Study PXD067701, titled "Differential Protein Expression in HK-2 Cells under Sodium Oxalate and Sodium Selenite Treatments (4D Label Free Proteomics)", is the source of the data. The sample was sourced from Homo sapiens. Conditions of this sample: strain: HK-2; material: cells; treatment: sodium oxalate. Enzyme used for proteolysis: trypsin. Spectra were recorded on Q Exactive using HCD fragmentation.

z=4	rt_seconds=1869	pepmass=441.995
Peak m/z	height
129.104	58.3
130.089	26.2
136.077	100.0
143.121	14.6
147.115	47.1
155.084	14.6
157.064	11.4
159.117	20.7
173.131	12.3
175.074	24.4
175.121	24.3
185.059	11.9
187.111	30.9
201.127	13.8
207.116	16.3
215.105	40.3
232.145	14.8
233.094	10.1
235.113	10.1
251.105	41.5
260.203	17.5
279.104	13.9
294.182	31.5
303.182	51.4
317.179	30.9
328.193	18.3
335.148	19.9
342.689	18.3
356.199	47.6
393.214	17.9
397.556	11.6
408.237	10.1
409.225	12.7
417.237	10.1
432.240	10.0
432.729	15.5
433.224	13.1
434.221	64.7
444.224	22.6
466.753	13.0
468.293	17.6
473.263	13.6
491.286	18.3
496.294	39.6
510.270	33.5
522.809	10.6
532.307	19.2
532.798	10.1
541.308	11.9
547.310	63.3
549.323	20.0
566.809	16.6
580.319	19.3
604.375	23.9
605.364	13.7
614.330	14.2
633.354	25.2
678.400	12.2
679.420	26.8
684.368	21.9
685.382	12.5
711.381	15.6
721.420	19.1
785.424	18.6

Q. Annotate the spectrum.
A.
434.221 y3
547.310 y4
496.294 b4
510.270 y8^2
317.179 b5^2
633.354 b5
175.121 y1
684.368 y5
335.148 y2
785.424 y6
342.689 y5^2
393.214 y6^2
566.809 y9^2
466.753 y7^2
541.308 b9^2
417.237 b7^2
408.237 b7-H2O^2

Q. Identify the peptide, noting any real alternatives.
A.
1. ERPLHLSFTHLVC(+57.02)R, 99%

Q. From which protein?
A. Prolyl 3-hydroxylase 3 (P3H3, Q8IVL6), residues 553 to 566.

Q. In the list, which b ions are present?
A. b4, b5, b7 and b9.

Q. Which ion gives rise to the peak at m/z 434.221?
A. The ion at m/z 434.221 is y3, corresponding to the last 3 residues (VCR), charge 1+.